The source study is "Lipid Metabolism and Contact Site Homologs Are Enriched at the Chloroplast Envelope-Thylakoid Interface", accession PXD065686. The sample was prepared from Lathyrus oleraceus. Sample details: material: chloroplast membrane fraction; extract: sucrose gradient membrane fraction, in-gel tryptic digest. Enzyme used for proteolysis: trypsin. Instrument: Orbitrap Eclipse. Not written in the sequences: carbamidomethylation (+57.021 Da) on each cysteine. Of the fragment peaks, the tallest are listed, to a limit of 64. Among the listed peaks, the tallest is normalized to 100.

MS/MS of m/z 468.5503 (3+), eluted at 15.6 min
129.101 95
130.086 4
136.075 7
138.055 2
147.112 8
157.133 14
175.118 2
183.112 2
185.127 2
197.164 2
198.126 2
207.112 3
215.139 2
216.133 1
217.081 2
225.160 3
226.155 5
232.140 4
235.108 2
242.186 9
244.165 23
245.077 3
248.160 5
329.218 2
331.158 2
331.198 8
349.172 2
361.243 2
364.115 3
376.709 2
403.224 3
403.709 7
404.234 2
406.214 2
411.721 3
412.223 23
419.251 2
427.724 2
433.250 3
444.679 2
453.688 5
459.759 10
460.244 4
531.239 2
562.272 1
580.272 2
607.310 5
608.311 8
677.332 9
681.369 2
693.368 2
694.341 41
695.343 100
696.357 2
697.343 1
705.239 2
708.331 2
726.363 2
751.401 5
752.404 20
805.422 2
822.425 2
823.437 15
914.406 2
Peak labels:
147.112 → y1
248.160 → y2
361.243 → y3
726.363 → y6
216.133 → b2
331.158 → b3
531.239 → b5
129.101 → y1-H2O
130.086 → y1-NH3
198.126 → b2-H2O
136.075 → imm. Y
Top hit: SKDEAM(ox)SDYITK (confidence 0.90)
Modified residues: oxidation on M6; Error: +0.3 ppm; Matched intensity: 25%; Cleavages seen: 7 of 11; Neutral mass: 1402.629 Da; Order not shown by the fragments: S1-K2, E4-A5, S7-Y9
Another precursor seems to contribute: LKSFESPK (2+), giving b2 242.186, y2 244.165, b3 329.218, y3 331.198, y5 607.310, y6 694.341